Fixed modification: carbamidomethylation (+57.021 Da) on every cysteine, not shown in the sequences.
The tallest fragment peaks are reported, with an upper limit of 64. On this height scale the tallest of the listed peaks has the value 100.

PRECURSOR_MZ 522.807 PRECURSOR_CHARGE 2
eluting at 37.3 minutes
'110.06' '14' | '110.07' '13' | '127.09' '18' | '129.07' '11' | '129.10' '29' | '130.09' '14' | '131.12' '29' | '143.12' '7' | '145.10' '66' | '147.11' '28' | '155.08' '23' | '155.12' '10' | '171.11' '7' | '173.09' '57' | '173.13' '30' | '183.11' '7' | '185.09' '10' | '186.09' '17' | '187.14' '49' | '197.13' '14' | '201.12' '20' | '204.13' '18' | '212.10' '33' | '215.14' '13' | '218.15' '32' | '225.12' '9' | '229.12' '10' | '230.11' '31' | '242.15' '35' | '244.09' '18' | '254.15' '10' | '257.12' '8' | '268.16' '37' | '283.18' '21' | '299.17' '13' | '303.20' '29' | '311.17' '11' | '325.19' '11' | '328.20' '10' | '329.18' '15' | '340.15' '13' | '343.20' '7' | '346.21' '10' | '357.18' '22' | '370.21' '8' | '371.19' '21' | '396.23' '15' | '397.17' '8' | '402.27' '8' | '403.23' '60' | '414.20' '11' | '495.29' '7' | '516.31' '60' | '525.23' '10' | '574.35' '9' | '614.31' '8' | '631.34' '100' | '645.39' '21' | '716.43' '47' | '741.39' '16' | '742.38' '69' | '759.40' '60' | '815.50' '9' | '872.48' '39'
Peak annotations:
ion	m/z
b2	129.07
y1-H2O	129.10
y1-NH3	130.09
y1	147.11
y2	204.13
b3-H2O	212.10
b3	230.11
y3	303.20
b4-H2O	311.17
b4	329.18
y4	402.27
y6	574.35
y7	645.39
y8	716.43
y9	815.50
Peptide call: GATVAAATVVGK - 99%
Modifications: none
Calculated monoisotopic mass: 1043.5975 Da
Explained intensity: 21%
Bonds covered: 9 of 11
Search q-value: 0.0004
Protein's organism: Cupriavidus metallidurans
Termini: one end was not made by the enzyme
Order not shown by the fragments: G1-A2, A7-T8

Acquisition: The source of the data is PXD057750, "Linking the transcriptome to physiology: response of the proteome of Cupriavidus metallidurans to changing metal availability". The sample under study is from Cupriavidus metallidurans CH34. Sample conditions: medium: Tris-buffered mineral salt medium with sodium gluconate. Digestion protease: trypsin. Recorded with HCD fragmentation (instrument: Orbitrap Exploris 480).